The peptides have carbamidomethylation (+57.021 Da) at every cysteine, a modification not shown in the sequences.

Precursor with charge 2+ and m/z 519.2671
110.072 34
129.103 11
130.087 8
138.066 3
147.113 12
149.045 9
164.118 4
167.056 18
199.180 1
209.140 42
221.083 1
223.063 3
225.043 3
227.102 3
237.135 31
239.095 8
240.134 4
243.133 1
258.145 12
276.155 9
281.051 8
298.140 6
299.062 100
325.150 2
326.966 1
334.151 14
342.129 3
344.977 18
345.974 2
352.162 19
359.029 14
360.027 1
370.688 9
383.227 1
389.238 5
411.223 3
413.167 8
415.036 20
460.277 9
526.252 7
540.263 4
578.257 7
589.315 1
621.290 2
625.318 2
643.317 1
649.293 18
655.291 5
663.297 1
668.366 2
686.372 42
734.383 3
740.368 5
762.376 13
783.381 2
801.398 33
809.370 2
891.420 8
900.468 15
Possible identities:
1) HVDPEALQ(+0.98)K (99%)
Calculated mass: 1036.5189 Da; Error: +0.7 ppm; Matched intensity: 60%; Taxon: Homo sapiens; Residues whose order the peaks leave open: none
Fragment ions:
H immonium	110.07
y1-H2O	129.10
y1-NH3	130.09
y1	147.11
a2	209.14
PE internal	227.10
b2	237.14
LQ(+0.98) internal	243.13
y2-H2O	258.15
y2	276.16
PEA internal	298.14
b6^2	325.15
b3-H2O	334.15
DPE internal	342.13
b3	352.16
y3	389.24
PEAL internal	411.22
DPEA internal	413.17
y4	460.28
PEALQ(+0.98) internal	540.26
b5	578.26
y5	589.32
b6	649.29
y6-H2O	668.37
y6	686.37
a7	734.38
b7	762.38
y7-H2O	783.38
y7	801.40
b8	891.42
y8	900.47

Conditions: The sample material stems from Homo sapiens. Enzyme: trypsin. Fragmented using HCD.